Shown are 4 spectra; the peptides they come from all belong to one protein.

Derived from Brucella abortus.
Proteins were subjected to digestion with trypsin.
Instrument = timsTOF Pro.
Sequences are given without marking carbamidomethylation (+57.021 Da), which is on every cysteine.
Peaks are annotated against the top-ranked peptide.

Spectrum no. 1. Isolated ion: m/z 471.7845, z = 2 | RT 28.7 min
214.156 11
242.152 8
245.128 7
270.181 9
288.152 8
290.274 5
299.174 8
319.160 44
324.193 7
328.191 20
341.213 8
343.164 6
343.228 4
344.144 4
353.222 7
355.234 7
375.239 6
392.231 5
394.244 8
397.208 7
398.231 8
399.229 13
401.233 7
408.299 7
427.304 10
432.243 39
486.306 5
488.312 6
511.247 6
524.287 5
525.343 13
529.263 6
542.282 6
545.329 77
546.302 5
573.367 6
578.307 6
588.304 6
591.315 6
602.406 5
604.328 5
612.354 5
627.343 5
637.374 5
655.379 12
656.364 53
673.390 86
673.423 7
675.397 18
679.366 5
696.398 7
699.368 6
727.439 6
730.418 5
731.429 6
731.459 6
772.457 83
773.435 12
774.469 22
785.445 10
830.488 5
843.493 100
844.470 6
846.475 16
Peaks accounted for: y3 319.160, y4 432.243, y5 545.329, y6 673.390, y7 772.457, y8 843.493, b3 270.181, y6-H2O 655.379, y6-NH3 656.364, y6-H2O^2 328.191, internal-QLL 355.234
Proposed peptide: VAVQLLGDK, almost certain, 99%

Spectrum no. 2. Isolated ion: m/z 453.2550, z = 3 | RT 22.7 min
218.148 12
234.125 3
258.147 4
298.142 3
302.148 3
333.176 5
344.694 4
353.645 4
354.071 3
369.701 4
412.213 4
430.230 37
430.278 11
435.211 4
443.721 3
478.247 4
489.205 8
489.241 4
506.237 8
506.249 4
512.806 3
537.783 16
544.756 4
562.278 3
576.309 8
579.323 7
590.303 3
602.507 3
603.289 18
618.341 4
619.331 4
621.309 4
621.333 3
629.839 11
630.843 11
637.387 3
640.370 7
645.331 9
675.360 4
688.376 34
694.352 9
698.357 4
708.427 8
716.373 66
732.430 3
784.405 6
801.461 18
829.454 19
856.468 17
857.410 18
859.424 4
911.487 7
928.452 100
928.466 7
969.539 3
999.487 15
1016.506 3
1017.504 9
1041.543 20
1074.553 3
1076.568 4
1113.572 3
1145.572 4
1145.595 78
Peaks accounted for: y2 218.148, y3 333.176, y4 430.230, y6 640.370, y8 911.487, y9 1074.553, y9^2 537.783, y10 1145.595, y11^2 629.839, b5 562.278, y4-H2O 412.213, y11-NH3^2 621.333, internal-AYDR 506.237
Proposed peptide: VIAYDRPIPDAK, almost certain, 99%

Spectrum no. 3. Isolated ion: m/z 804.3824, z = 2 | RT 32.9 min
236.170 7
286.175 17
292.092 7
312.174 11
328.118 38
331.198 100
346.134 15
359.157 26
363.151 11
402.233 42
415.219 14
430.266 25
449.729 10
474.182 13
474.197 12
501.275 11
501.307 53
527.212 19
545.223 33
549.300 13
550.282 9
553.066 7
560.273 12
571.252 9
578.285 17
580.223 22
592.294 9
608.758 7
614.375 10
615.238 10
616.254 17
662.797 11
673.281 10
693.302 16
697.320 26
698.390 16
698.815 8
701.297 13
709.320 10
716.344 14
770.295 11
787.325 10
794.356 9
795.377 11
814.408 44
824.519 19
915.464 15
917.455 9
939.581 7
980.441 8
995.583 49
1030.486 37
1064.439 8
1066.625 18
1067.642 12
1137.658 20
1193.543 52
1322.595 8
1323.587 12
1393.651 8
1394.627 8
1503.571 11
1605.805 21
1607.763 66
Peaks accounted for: y3 331.198, y4 402.233, y7 814.408, y8 915.464, y9 1030.486, y10 1193.543, y11 1322.595, y12 1393.651, y12^2 697.320, b3 286.175, b4 415.219, b5 578.285, b6 693.302, b7 794.356, b5-H2O 560.273, precursor-H2O^2 795.377, precursor 1607.763
Proposed peptide: TLAEYDTPEWAPSK, almost certain, 99%

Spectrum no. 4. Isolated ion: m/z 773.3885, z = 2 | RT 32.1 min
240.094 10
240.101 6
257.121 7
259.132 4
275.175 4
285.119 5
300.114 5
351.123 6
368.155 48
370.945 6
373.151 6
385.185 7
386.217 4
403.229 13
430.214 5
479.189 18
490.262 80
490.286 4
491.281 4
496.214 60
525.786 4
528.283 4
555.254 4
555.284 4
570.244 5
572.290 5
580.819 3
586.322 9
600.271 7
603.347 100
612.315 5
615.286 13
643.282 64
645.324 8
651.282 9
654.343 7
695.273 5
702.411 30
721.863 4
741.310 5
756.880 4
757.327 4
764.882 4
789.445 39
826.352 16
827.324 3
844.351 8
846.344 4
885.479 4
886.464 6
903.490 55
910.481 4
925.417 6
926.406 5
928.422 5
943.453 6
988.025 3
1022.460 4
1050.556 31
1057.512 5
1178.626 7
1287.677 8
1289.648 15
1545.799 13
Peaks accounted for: y3 275.175, y4 403.229, y5 490.262, y6 603.347, y7 702.411, y8 789.445, y9 903.490, y10 1050.556, y10^2 525.786, y11 1178.626, b2 240.101, b3 368.155, b4 496.214, b5 643.282, b6 757.327, b7 844.351, y6-NH3 586.322, y8-H2O^2 386.217, y9-H2O 885.479, y9-NH3 886.464, y12-NH3 1289.648, y12-NH3^2 645.324, b4-NH3 479.189, b7-H2O 826.352, b7-NH3 827.324, b8-H2O 925.417, b8-NH3 926.406, a5 615.286, internal-QQQ 385.185
Proposed peptide: [-17.0265]-QQQQFNSVISQGAK, almost certain, 99%

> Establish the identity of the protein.
Hypothetical sugar ABC transporter periplasmic sugar-binding protein (BruAb2_0915, Q576Y3).

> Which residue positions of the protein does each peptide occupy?
QQQQFNSVISQGAK (75-88), VIAYDRPIPDAK (114-125), TLAEYDTPEWAPSK (191-204), VAVQLLGDK (285-293).

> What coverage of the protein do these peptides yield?
Residue count: 49 covered of 350 total (14%).